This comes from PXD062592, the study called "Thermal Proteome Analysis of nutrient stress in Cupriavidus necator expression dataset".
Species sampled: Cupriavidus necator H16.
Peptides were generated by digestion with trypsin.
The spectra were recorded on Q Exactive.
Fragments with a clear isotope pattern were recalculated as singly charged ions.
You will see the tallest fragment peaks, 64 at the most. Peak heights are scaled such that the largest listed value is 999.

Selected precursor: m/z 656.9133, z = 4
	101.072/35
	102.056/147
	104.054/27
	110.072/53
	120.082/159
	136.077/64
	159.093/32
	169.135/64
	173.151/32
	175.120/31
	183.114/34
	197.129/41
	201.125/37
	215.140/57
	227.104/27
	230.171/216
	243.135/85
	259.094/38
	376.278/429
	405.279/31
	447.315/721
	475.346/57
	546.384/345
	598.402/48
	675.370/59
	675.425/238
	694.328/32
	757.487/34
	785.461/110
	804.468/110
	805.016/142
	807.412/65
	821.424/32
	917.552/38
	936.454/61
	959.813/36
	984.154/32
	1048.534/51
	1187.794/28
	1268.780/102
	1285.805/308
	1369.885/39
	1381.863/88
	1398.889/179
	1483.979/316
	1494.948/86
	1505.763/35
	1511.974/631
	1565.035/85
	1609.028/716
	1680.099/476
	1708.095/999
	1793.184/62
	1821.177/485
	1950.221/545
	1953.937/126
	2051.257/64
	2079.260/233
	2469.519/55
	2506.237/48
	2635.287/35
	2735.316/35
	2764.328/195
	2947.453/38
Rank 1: [TMT6plex]-K[TMT6plex]ISNIRDLLPVLEQ[Deamidated]VAK[TMT6plex] 0.99
Mods: a TMT 6/10/11-plex tag on the N-terminus, a TMT 6/10/11-plex tag on K1, deamidation on Q14 and a TMT 6/10/11-plex tag on K17
Elemental formula: C111[13C]12H213N26[15N]3O32
Monoisotopic mass: 2623.6245 Da
Share of listed intensity explained: 81%
Measured neutral mass: 2623.624 Da
Labelled peaks: 376.278: y1, 447.315: y2, 546.384: y3, 675.425: y4, 804.468: y5, 917.552: y6, 1285.805: b7, 1398.889: b8, 1511.974: b9, 1609.028: b10, 805.016: b10^2, 1708.095: b11, 1821.177: b12, 1950.221: b13, 2079.260: b14, 1268.780: b7-NH3, 1381.863: b8-NH3, 1494.948: b9-NH3, 1483.979: a9, 1680.099: a11, 1793.184: a12, 169.135: PV-CO internal, 183.114: IS-H2O internal, 197.129: PV internal, 201.125: IS internal, 215.140: LE-CO internal, 243.135: LE internal, 259.094: EQ[Deamidated] internal, 102.056: immonium E, 230.171: intact tag